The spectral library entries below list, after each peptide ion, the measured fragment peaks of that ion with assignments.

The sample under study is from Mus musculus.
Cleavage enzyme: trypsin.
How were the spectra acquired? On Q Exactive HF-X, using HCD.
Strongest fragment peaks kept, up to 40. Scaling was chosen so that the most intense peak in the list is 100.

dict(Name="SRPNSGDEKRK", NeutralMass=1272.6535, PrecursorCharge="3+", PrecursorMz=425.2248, mz=[110.072, 112.088, 129.103, 147.113, 156.077, 175.120, 205.029, 227.114, 271.674, 275.126, 280.680, 281.075, 301.049, 303.214, 335.041, 338.195, 360.573, 382.528, 419.217, 419.551, 455.239, 515.769, 560.351, 573.289, 599.290, 618.417, 675.379, 714.313, 732.404, 1174.079, 1216.119], intensity=[100, 12, 39, 11, 37, 15, 16, 18, 31, 14, 19, 50, 8, 10, 7, 8, 8, 10, 22, 25, 17, 10, 8, 13, 7, 4, 9, 25, 4, 4, 3], assignment=["", "R-NH3 immonium", "y1-H2O", "y1", "", "", "", "b2-NH3", "y4-H2O^2+", "", "y4^2+", "", "", "y2", "", "y5^2+", "", "", "precursor-H2O^3+", "precursor-NH3^3+", "b4", "y9^2+", "y4", "", "b6", "", "y5", "b7", "y6", "", ""])
Assignment confidence: almost certain

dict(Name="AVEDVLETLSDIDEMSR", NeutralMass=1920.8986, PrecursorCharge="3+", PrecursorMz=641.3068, mz=[136.076, 143.118, 159.092, 171.113, 175.119, 187.145, 201.123, 212.104, 215.139, 243.134, 244.165, 245.077, 326.172, 344.142, 393.190, 415.178, 486.258, 514.246, 522.234, 548.759, 599.345, 617.228, 626.231, 626.356, 637.258, 705.400, 711.402, 715.548, 715.691, 715.836, 750.345, 803.423, 839.407, 854.581, 857.435, 865.369, 952.400, 1065.492, 1166.530, 1295.569], intensity=[99, 68, 22, 36, 19, 17, 19, 13, 26, 20, 19, 17, 12, 19, 15, 24, 9, 17, 43, 7, 9, 17, 17, 16, 88, 15, 22, 26, 22, 19, 44, 8, 12, 16, 10, 35, 100, 13, 10, 7], assignment=["", "a2", "", "b2", "y1", "internal TL-CO", "internal LS", "", "internal TL", "internal LE", "", "internal ED", "", "internal VED", "y3", "b4", "a5", "b5", "y4", "", "", "", "", "", "y5", "", "", "", "", "", "y6", "", "b8-H2O", "", "b8", "y7", "y8", "y9", "y10", "y11"])
Assignment confidence: almost certain